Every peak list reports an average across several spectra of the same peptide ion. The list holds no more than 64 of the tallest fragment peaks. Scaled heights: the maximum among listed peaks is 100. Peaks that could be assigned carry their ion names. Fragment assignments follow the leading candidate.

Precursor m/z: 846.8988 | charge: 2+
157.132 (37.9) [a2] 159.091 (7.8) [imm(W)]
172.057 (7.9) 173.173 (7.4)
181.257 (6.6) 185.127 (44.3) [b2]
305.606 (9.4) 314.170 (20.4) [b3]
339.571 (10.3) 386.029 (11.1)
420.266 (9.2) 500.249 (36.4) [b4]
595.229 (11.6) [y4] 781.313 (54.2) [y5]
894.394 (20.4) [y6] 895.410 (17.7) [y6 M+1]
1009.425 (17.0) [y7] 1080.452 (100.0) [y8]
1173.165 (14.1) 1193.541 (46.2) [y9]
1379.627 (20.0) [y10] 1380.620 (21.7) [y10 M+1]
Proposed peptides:
1) ALEWLADIWW(ox)DDK(ox) (leaning, 80%)
2) ALEWLADIW(ox)WDDK(ox) (doubtful, 15%)
Too few site-determining ions to place the modification firmly.

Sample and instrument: Acquired with HCD fragmentation.